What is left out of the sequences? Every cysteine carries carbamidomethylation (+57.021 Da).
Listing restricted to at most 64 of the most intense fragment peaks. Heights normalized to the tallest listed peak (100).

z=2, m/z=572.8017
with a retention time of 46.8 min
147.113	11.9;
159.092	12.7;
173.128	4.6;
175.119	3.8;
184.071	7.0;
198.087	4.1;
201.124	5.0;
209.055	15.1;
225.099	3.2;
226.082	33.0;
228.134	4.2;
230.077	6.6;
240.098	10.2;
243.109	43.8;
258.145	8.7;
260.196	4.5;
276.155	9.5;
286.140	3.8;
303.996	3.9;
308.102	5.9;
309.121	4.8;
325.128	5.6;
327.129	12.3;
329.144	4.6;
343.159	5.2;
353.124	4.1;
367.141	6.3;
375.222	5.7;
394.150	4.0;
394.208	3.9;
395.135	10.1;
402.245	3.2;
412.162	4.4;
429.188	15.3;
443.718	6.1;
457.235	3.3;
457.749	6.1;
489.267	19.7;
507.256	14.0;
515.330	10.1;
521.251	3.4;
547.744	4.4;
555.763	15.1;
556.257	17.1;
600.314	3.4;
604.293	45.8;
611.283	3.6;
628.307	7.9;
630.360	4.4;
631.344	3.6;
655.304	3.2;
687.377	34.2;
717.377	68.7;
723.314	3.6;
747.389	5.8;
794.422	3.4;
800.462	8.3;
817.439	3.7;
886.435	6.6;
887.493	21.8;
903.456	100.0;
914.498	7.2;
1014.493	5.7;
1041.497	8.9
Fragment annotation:
y1 +R	175.119
y3 +QV	402.245
y4 +L	515.330
y5 +D	630.360
y6 +G	687.377
y7 +L	800.462
y8 +S	887.493
b2-18	240.098
b3-18	327.129
Leading candidate: EQSLGDLQVR (confidence 0.90)
PTMs: none | Molecular formula: C47H81N15O18 | Theoretical neutral mass: 1143.5884 Da | Cleavages seen: 7 of 9 | Organism: Bos taurus | Residues the ladder does not order: E1-Q2, Q8-V9
Probable co-eluting peptide: NQWIDNVEK/2 at m/z 573.28, with y1 147.113, b2 243.109, y2 276.155, y3 375.222, b3 429.188, y4 489.267, y5 604.293, y6 717.377, y7 903.456

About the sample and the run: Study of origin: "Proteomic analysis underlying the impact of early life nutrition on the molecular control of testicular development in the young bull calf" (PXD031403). organism=Bos taurus. Conditions of this sample: material: testes parenchyma. Proteins were digested with trypsin. Instrument = Q Exactive; fragmentation = HCD.